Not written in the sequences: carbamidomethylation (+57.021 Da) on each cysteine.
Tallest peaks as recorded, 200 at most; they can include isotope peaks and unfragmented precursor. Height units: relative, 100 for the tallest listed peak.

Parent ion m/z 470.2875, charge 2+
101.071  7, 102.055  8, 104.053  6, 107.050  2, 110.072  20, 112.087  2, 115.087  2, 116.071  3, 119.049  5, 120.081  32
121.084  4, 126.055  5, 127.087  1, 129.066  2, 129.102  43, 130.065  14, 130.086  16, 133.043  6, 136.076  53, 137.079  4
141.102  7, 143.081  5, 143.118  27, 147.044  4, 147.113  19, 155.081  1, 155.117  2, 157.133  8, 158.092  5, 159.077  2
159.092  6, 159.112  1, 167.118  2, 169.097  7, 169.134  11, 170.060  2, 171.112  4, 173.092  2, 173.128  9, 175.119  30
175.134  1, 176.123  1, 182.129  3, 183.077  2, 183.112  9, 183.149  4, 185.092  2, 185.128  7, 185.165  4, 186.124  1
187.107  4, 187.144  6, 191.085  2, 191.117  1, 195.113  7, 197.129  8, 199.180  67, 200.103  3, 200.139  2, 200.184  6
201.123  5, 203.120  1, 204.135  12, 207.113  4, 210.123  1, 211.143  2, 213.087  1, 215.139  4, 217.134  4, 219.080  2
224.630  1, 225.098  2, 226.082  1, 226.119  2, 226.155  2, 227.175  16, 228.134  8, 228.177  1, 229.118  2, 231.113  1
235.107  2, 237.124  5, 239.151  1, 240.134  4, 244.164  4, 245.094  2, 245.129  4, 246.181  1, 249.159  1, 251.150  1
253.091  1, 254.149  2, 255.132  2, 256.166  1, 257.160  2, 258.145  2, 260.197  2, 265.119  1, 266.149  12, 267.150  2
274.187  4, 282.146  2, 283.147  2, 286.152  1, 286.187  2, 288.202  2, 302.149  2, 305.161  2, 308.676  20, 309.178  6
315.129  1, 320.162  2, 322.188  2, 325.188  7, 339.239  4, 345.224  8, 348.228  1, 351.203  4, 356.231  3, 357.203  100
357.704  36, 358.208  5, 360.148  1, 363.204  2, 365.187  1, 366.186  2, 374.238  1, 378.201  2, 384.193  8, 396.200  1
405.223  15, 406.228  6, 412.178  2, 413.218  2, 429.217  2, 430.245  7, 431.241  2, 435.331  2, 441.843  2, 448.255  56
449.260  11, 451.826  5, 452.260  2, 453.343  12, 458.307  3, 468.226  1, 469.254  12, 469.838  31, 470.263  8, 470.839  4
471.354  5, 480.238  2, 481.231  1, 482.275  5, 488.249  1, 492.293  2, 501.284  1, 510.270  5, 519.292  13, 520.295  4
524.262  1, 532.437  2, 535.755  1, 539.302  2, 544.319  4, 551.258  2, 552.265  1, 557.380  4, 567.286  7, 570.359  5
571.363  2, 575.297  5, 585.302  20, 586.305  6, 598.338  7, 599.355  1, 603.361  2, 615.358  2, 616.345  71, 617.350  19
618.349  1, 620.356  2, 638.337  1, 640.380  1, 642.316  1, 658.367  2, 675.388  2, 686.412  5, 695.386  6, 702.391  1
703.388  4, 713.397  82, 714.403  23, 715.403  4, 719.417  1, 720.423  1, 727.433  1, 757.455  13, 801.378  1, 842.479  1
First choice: IIPPAPFGK
How sure: confident, 99%
Chemical formula: C47H74N10O10; Calculated monoisotopic mass: 938.5589 Da; Mass error: +1.6 ppm; Matched intensity: 52%; Backbone bonds with an ion: 7 of 8; Organism: Homo sapiens; Observed mass: 938.560 Da; Order not fixed by the main ion series: none
Peaks accounted for:
- 147.113: y1
- 204.135: y2
- 351.203: y3
- 448.255: y4
- 224.630: y4++
- 519.292: y5
- 616.345: y6
- 308.676: y6++
- 713.397: y7
- 357.203: y7++
- 227.175: b2
- 129.102: y1-H2O
- 130.086: y1-NH3
- 186.124: y2-H2O
- 187.107: y2-NH3
- 430.245: y4-H2O
- 199.180: a2
- 141.102: int(PA-CO)
- 167.118: int(PP-CO)
- 169.097: int(PA)
- 183.149: int(IP-CO)
- 195.113: int(PP)
- 211.143: int(IP)
- 217.134: int(PF-CO)
- 245.129: int(PF)
- 266.149: int(PPA)
- 302.149: int(PFG)
- 363.204: int(PPAP)
- 413.218: int(PAPF)
- 510.270: int(PPAPF)
- 120.081: imm F
- 121.084: imm F isotope
- 200.184: a2 isotope
- 228.177: b2 isotope
- 267.150: int(PPA) isotope
- 309.178: y6++ isotope
- 357.704: y7++ isotope
- 358.208: y7++ 2nd isotope
- 449.260: y4 isotope
- 520.295: y5 isotope
- 617.350: y6 isotope
- 618.349: y6 2nd isotope
- 714.403: y7 isotope
- 715.403: y7 2nd isotope

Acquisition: The sample originates from Homo sapiens. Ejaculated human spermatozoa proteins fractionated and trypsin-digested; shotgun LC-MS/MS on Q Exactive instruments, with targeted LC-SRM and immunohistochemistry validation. Sample conditions: material: ejaculated spermatozoa. The protein sample was treated with trypsin for digestion. Fragmentation = HCD.